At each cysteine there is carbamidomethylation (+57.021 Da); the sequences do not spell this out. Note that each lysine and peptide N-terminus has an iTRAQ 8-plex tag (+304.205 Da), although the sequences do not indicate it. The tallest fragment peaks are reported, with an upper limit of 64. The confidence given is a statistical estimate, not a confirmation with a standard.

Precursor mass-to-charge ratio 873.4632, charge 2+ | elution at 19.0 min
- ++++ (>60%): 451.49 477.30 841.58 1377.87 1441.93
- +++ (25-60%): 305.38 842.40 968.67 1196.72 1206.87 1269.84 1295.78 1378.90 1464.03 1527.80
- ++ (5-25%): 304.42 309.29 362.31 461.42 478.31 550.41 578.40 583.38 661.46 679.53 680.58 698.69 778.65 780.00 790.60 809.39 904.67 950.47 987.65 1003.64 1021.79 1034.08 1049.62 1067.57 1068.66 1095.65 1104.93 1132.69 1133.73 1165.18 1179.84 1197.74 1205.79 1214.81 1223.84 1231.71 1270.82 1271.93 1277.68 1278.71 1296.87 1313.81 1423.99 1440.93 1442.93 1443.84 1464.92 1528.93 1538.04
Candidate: GDTM(ox)ENVEVK, probability 99%
Modified residues: oxidation on M4
Calculated monoisotopic mass: 1744.9127 Da
Precursor mass error: -0.5 ppm
Bond coverage: 8 of 9
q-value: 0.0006
Precursor neutral mass: 1744.912 Da
Stretches of unproven order: E5-N6
Assignments:
b(1)	362.31
y(1)	451.49
b(2)	477.30
b(2) iso1	478.31
y(2) or a(3)	550.41
b(3)	578.40
y(3)	679.53
y(4)	778.65
b(6)-H2O	950.47
b(6)	968.67
y(6)-H2O	1003.64
y(6)	1021.79
b(7)-H2O	1049.62
b(7)	1067.57
b(7) iso1	1068.66
b(8)	1196.72
b(8) iso1	1197.74
y(8)	1269.84
y(8) iso1	1270.82
b(9)-H2O	1277.68
b(9)	1295.78
b(9) iso1	1296.87

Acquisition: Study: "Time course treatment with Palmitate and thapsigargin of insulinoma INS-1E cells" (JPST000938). Derived from Rattus rattus. The sample: material: INS-1E insulinoma cells; strain: INS-1E. Digestion was done with trypsin. Spectra were acquired by CID fragmentation; the instrument was LTQ Orbitrap Velos. Fragment masses are of low resolution, good to about 0.5 m/z.